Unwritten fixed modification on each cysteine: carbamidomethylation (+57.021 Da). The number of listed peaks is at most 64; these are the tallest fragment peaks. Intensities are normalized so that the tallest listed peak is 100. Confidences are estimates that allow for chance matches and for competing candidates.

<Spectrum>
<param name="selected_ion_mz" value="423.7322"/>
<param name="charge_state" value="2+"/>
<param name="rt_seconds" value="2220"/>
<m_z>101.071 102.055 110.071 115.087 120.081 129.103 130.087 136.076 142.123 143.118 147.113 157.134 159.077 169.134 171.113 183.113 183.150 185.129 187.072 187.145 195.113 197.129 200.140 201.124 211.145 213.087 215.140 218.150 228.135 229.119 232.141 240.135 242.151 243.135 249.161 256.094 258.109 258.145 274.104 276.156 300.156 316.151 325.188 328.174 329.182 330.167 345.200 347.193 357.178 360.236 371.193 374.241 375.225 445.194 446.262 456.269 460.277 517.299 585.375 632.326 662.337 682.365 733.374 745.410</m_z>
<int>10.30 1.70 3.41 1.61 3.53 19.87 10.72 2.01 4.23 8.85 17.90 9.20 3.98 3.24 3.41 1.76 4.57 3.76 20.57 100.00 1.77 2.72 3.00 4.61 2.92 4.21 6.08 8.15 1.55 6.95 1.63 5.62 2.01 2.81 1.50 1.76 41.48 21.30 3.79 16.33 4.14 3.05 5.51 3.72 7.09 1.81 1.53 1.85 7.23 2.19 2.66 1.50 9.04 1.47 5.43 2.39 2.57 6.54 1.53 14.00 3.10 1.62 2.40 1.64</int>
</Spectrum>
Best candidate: TLDAAVEK 0.99
Chemical formula: C36H63N9O14
Explained intensity: 73%
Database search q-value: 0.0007
Protein: tRNA N6-adenosine threonylcarbamoyltransferase (tsaD, D5RFS2)
Neutral mass: 845.450 Da
Order not fixed by the main ion series: none
Annotated peaks:
Imm-E	102.06
y1-18	129.10
y1-17	130.09
internal AV-28	143.12
y1	147.11
internal DA-28	159.08
internal AV	171.11
internal DA	187.07
a2	187.15
b2-18	197.13
internal LD-28	201.12
b2	215.14
internal LD	229.12
internal AAV	242.15
internal DAA	258.11
y2-18	258.15
y2	276.16
internal LDA	300.16
b3	330.17
internal DAAV	357.18
internal LDAA	371.19
y3	375.23
y4	446.26
y5	517.30
y6	632.33
y7	745.41
Probable co-eluting peptide: GNRKPEPLNIK (3+, m/z 422.58): b3 328.17, y3 374.24, b4 456.27, b6 682.37

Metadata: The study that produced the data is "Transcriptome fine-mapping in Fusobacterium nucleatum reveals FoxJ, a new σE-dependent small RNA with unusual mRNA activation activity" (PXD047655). The sample was taken from Fusobacterium nucleatum subsp. nucleatum ATCC 23726. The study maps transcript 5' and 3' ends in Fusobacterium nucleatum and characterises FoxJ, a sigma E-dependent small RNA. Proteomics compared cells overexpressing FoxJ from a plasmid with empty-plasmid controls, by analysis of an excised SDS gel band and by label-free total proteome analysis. The sample: strain: ATCC 23726; material: cells; genome: NZ_CP028109.1. The protein sample was treated with trypsin for digestion. Run on Orbitrap Fusion, fragmented with HCD.